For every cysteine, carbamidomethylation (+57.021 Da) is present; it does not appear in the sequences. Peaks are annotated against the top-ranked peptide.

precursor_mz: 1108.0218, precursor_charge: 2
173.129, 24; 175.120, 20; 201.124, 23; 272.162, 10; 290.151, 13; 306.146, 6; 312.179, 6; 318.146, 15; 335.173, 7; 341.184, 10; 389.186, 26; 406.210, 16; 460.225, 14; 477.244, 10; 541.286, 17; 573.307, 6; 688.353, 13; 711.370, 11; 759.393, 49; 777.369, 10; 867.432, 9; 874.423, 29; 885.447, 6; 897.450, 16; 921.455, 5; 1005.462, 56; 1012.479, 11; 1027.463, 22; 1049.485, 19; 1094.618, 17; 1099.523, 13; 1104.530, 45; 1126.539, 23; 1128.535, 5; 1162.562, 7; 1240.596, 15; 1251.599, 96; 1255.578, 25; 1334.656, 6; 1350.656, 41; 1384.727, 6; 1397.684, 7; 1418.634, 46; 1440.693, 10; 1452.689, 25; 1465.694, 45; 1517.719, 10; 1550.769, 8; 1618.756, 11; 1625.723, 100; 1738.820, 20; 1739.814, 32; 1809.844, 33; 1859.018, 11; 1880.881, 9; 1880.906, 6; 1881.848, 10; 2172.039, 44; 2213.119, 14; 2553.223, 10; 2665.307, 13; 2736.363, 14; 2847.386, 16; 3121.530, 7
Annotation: 175.120 (y1) | 312.179 (y2) | 541.286 (y5) | 688.353 (y6) | 759.393 (y7) | 874.423 (y8) | 1005.462 (y9) | 1104.530 (y10) | 1251.599 (y11) | 1350.656 (y12) | 1465.694 (y13) | 1625.723 (y14) | 1738.820 (y15) | 1809.844 (y16) | 1880.881 (y17) | 335.173 (b2) | 406.210 (b3) | 477.244 (b4) | 318.146 (b2-NH3) | 389.186 (b3-NH3) | 460.225 (b4-NH3) | 573.307 (b5-NH3) | 1099.523 (precursor-NH3²⁺) | 306.146 (internal YAA) | 1739.814 (y15 13C)
Proposed peptide: K(carb)YAALCDVFVMDAFGTAHR
Confidence: medium, 75%
Lower-ranked matches: (carb)-KYAALCDVFVMDAFGTAHR (very low, 15%)

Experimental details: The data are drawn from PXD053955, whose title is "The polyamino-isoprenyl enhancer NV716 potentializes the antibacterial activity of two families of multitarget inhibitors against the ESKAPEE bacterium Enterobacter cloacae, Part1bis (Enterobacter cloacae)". The origin of the sample is Enterobacter cloacae. Experimental condition: strain: ATCC 23355; material: cell lysate; extract: streptavidin enrichment of click-labelled proteins. Proteins were digested with trypsin. The peptides were measured on Q Exactive Plus. Where isotope peaks gave a fragment's charge, it was converted to its singly charged m/z.